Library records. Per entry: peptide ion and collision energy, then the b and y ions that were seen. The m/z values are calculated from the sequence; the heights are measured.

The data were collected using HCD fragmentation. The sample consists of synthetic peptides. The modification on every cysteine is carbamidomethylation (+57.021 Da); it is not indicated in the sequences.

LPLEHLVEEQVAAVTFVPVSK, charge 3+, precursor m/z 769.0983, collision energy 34
<pre>
mass=147.113, height=5 (y1)
mass=211.144, height=14 (b2)
mass=234.145, height=19 (y2)
mass=333.213, height=3 (y3)
mass=430.266, height=100 (y4)
mass=466.266, height=6 (b8++)
mass=529.334, height=15 (y5)
mass=530.787, height=16 (b9++)
mass=590.330, height=9 (b5)
mass=594.817, height=32 (b10++)
mass=644.351, height=10 (b11++)
mass=676.403, height=13 (y6)
mass=679.869, height=4 (b12++)
mass=703.414, height=13 (b6)
mass=777.451, height=39 (y7)
mass=802.482, height=14 (b7)
mass=876.519, height=18 (y8)
mass=931.525, height=14 (b8)
mass=947.556, height=12 (y9)
mass=1018.593, height=13 (y10)
mass=1060.567, height=16 (b9)
mass=1117.662, height=5 (y11)
mass=1188.626, height=28 (b10)
</pre>

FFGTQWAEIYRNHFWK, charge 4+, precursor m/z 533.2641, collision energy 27
<pre>
mass=147.113, height=14 (y1)
mass=295.144, height=25 (b2)
mass=333.192, height=8 (y2)
mass=352.166, height=8 (b3)
mass=388.542, height=4 (y8+++)
mass=431.556, height=3 (y9+++)
mass=453.213, height=6 (b4)
mass=455.235, height=10 (y10+++)
mass=480.261, height=5 (y3)
mass=517.261, height=8 (y11+++)
mass=525.767, height=15 (y7++)
mass=559.948, height=9 (y12+++)
mass=581.272, height=12 (b5)
mass=582.309, height=22 (y8++)
mass=593.630, height=6 (y13+++)
mass=612.637, height=13 (y14+++)
mass=646.830, height=97 (y9++)
mass=661.660, height=14 (y15+++)
mass=661.981, height=13 (b15+++)
mass=682.349, height=98 (y10++)
mass=767.351, height=5 (b6)
mass=775.389, height=100 (y11++)
mass=839.418, height=19 (y12++)
mass=918.452, height=6 (y14++)
</pre>

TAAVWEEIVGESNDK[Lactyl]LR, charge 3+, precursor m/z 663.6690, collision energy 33
<pre>
mass=173.092, height=19 (b2)
mass=175.119, height=21 (y1)
mass=244.129, height=23 (b3)
mass=288.203, height=12 (y2)
mass=343.198, height=8 (b4)
mass=402.714, height=2 (y6++)
mass=488.319, height=17 (y3)
mass=529.277, height=6 (b5)
mass=603.346, height=14 (y4)
mass=658.320, height=6 (b6)
mass=717.389, height=18 (y5)
mass=787.362, height=18 (b7)
mass=804.421, height=42 (y6)
mass=900.446, height=8 (b8)
mass=933.464, height=14 (y7)
mass=990.485, height=100 (y8)
mass=1089.553, height=31 (y9)
mass=1202.638, height=3 (y10)
mass=1331.680, height=3 (y11)
</pre>

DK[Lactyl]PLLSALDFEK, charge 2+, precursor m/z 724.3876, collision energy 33
<pre>
mass=147.113, height=22 (y1)
mass=276.155, height=3 (y2)
mass=316.150, height=34 (b2)
mass=413.203, height=7 (b3)
mass=423.224, height=13 (y3)
mass=526.287, height=3 (b4)
mass=538.251, height=14 (y4)
mass=566.816, height=10 (y10++)
mass=651.335, height=11 (y5)
mass=722.372, height=16 (y6)
mass=809.404, height=34 (y7)
mass=922.488, height=42 (y8)
mass=1035.572, height=14 (y9)
mass=1132.625, height=100 (y10)
</pre>

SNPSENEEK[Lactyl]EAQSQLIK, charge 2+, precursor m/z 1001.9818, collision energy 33
<pre>
mass=147.113, height=41 (y1)
mass=202.082, height=61 (b2)
mass=260.197, height=45 (y2)
mass=299.135, height=14 (b3)
mass=373.281, height=42 (y3)
mass=501.340, height=14 (y4)
mass=588.372, height=93 (y5)
mass=716.430, height=29 (y6)
mass=758.295, height=15 (b7)
mass=787.467, height=81 (y7)
mass=901.444, height=50 (y15++)
mass=916.510, height=100 (y8)
mass=1116.626, height=69 (y9)
mass=1245.668, height=52 (y10)
mass=1374.711, height=37 (y11)
mass=1488.754, height=57 (y12)
mass=1617.797, height=18 (y13)
mass=1704.829, height=14 (y14)
</pre>

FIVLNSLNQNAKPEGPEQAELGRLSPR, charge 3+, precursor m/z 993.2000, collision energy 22
<pre>
mass=261.160, height=24 (b2)
mass=272.172, height=3 (y2)
mass=360.228, height=25 (b3)
mass=399.751, height=9 (y7++)
mass=473.312, height=8 (b4)
mass=563.820, height=9 (y10++)
mass=587.355, height=4 (b5)
mass=674.387, height=4 (b6)
mass=705.378, height=36 (y13++)
mass=818.426, height=100 (y15++)
mass=882.474, height=17 (y16++)
mass=901.514, height=4 (b8)
mass=917.992, height=9 (y17++)
mass=975.014, height=20 (y18++)
mass=1029.573, height=5 (b9)
mass=1039.043, height=13 (y19++)
mass=1096.064, height=29 (y20++)
mass=1152.606, height=11 (y21++)
mass=1196.122, height=20 (y22++)
mass=1214.653, height=5 (b11)
mass=1253.144, height=26 (y23++)
mass=1253.656, height=33 (b23++)
mass=1309.686, height=13 (y24++)
mass=1310.198, height=16 (b24++)
mass=1342.748, height=13 (b12)
mass=1359.220, height=17 (y25++)
mass=1568.843, height=5 (b14)
</pre>

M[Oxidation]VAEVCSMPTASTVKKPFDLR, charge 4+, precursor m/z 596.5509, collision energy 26
<pre>
mass=175.119, height=2 (y1)
mass=247.111, height=4 (b2)
mass=288.203, height=17 (y2)
mass=318.148, height=2 (b3)
mass=447.191, height=6 (b4)
mass=487.280, height=23 (y13+++)
mass=530.961, height=1 (y14+++)
mass=546.259, height=6 (b5)
mass=595.848, height=3 (y10++)
mass=613.315, height=2 (y16+++)
mass=631.367, height=4 (y11++)
mass=646.338, height=1 (y17+++)
mass=647.351, height=5 (y5)
mass=681.891, height=5 (y12++)
mass=689.352, height=1 (y18+++)
mass=699.334, height=2 (b19+++)
mass=706.290, height=2 (b6)
mass=713.031, height=2 (y19+++)
mass=730.417, height=100 (y13++)
mass=775.446, height=2 (y6)
mass=793.322, height=11 (b7)
mass=795.937, height=4 (y14++)
mass=839.453, height=9 (y15++)
mass=903.541, height=1 (y7)
mass=919.469, height=3 (y16++)
mass=924.362, height=2 (b8)
</pre>

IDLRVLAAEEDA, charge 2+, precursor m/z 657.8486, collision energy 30
<pre>
mass=205.082, height=90 (y2)
mass=229.118, height=15 (b2)
mass=334.124, height=24 (y3)
mass=391.250, height=6 (b7++)
mass=426.769, height=6 (b8++)
mass=463.167, height=9 (y4)
mass=491.290, height=14 (b9++)
mass=498.303, height=14 (b4)
mass=534.204, height=5 (y5)
mass=555.811, height=3 (b10++)
mass=597.372, height=18 (b5)
mass=605.241, height=7 (y6)
mass=613.325, height=5 (b11++)
mass=710.456, height=77 (b6)
mass=781.493, height=86 (b7)
mass=852.530, height=92 (b8)
mass=973.495, height=4 (y9)
mass=981.573, height=100 (b9)
mass=1086.579, height=7 (y10)
mass=1110.615, height=57 (b10)
mass=1201.606, height=6 (y11)
mass=1225.642, height=7 (b11)
</pre>

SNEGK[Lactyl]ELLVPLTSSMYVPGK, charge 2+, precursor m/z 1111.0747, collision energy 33
<pre>
mass=147.113, height=21 (y1)
mass=202.082, height=14 (b2)
mass=204.134, height=18 (y2)
mass=301.187, height=100 (y3)
mass=331.125, height=9 (b3)
mass=388.146, height=6 (b4)
mass=400.255, height=15 (y4)
mass=563.319, height=5 (y5)
mass=588.262, height=15 (b5)
mass=694.359, height=3 (y6)
mass=717.305, height=15 (b6)
mass=830.389, height=18 (b7)
mass=868.423, height=5 (y8)
mass=943.473, height=10 (b8)
mass=969.471, height=4 (y9)
mass=1042.542, height=12 (b9)
mass=1179.608, height=66 (y11)
mass=1278.676, height=17 (y12)
mass=1391.760, height=11 (y13)
mass=1504.844, height=3 (y14)
</pre>

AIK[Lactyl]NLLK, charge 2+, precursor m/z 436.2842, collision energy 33
<pre>
mass=147.113, height=35 (y1)
mass=185.128, height=28 (b2)
mass=260.197, height=33 (y2)
mass=373.281, height=37 (y3)
mass=687.440, height=100 (y5)
mass=800.524, height=5 (y6)
</pre>

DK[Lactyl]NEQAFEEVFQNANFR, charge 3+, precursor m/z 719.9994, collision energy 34
<pre>
mass=175.119, height=32 (y1)
mass=316.150, height=18 (b2)
mass=322.187, height=13 (y2)
mass=344.151, height=3 (b5++)
mass=379.669, height=3 (b6++)
mass=430.193, height=10 (b3)
mass=436.230, height=13 (y3)
mass=448.722, height=4 (y7++)
mass=453.204, height=3 (b7++)
mass=507.267, height=24 (y4)
mass=517.725, height=2 (b8++)
mass=559.236, height=17 (b4)
mass=621.310, height=68 (y5)
mass=687.294, height=15 (b5)
mass=736.352, height=3 (y12++)
mass=749.369, height=61 (y6)
mass=758.332, height=43 (b6)
mass=826.365, height=3 (b13++)
mass=896.437, height=100 (y7)
mass=905.400, height=14 (b7)
mass=995.506, height=28 (y8)
mass=1034.443, height=7 (b8)
mass=1124.548, height=18 (y9)
mass=1163.485, height=6 (b9)
mass=1253.591, height=11 (y10)
</pre>

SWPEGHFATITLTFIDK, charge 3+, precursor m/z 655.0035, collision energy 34
<pre>
mass=147.113, height=32 (y1)
mass=262.140, height=51 (y2)
mass=274.119, height=100 (b2)
mass=375.224, height=31 (y3)
mass=421.185, height=49 (b7++)
mass=522.292, height=36 (y4)
mass=623.340, height=46 (y5)
mass=703.888, height=16 (y12++)
mass=732.398, height=7 (y13++)
mass=736.424, height=20 (y6)
mass=796.920, height=6 (y14++)
mass=837.472, height=62 (y7)
mass=845.446, height=63 (y15++)
mass=950.556, height=19 (y8)
mass=1051.603, height=36 (y9)
mass=1122.641, height=57 (y10)
mass=1269.709, height=49 (y11)
mass=1463.789, height=8 (y13)
</pre>

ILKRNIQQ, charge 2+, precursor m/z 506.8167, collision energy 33
<pre>
mass=147.076, height=54 (y1)
mass=227.175, height=19 (b2)
mass=275.135, height=11 (y2)
mass=393.733, height=30 (y6++)
mass=433.782, height=15 (b7++)
mass=450.275, height=43 (y7++)
mass=625.414, height=8 (b5)
mass=658.363, height=24 (y5)
mass=738.498, height=28 (b6)
mass=786.458, height=100 (y6)
mass=866.557, height=58 (b7)
mass=899.542, height=32 (y7)
</pre>

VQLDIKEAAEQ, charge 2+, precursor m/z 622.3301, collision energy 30
<pre>
mass=147.076, height=100 (y1)
mass=228.134, height=74 (b2)
mass=276.119, height=8 (y2)
mass=341.218, height=9 (b3)
mass=347.156, height=4 (y3)
mass=418.193, height=2 (y4)
mass=456.245, height=14 (b4)
mass=508.767, height=2 (y9++)
mass=547.236, height=3 (y5)
mass=569.329, height=9 (b5)
mass=675.331, height=24 (y6)
mass=788.415, height=20 (y7)
mass=826.467, height=6 (b7)
mass=897.504, height=11 (b8)
mass=903.442, height=42 (y8)
mass=968.541, height=12 (b9)
mass=1016.526, height=33 (y9)
mass=1097.584, height=12 (b10)
</pre>